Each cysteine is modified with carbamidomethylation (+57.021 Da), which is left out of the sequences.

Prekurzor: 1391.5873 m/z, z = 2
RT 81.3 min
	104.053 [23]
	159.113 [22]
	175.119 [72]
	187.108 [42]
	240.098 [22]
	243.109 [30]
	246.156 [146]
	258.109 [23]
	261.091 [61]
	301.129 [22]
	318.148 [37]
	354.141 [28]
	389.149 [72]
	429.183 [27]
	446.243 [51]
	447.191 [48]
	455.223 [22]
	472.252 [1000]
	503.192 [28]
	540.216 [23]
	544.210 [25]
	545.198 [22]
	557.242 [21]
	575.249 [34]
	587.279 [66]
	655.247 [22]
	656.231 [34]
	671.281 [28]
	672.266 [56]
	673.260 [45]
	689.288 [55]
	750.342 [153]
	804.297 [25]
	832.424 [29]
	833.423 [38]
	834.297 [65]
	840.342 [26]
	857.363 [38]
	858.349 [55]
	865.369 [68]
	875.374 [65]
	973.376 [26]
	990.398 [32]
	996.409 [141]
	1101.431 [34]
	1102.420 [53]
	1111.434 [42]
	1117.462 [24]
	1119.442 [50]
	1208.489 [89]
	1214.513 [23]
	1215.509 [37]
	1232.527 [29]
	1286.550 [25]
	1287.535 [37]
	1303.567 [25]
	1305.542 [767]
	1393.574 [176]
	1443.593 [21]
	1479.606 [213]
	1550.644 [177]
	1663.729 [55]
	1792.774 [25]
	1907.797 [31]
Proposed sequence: SVMEQNWDELASSPPDMDYDPEAR (prob. 0.99)
Modified residues: none | Monoisotopic mass: 2781.1534 Da | Error: +2.4 ppm | Intensity explained: 87% | Source protein: Gasdermin-B (GSDMB, Q8TAX9) | Residues: 369-392 | Organism: Homo sapiens
Peak labels:
ion	m/z
immonium M	104.05
a2	159.11
y1	175.12
b2	187.11
internal EQ-H2O	240.10
internal QN	243.11
y2	246.16
internal EQ	258.11
internal ME	261.09
internal NW	301.13
b3	318.15
internal MEQ	389.15
b4-H2O	429.18
b4	447.19
y4-NH3	455.22
y4	472.25
internal MEQN	503.19
internal NWDE	545.20
b5-H2O	557.24
b5	575.25
y5	587.28
b6-H2O	671.28
b6-NH3	672.27
b6	689.29
y6	750.34
b7-H2O	857.36
b7-NH3	858.35
y7	865.37
b7	875.37
b8-NH3	973.38
b8	990.40
y8	996.41
b9-H2O	1101.43
b9-NH3	1102.42
y9	1111.43
b9	1119.44
y10	1208.49
b10-H2O	1214.51
b10-NH3	1215.51
b10	1232.53
y11-H2O	1287.54
b11	1303.57
y11	1305.54
y13	1479.61
y14	1550.64
y15	1663.73
y16	1792.77
y17	1907.80

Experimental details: The material is from Homo sapiens. Sample details: material: bladder tissue; method: LC-MS/MS, Q Exactive HF. Enzyme: trypsin. Peptides were fragmented with HCD.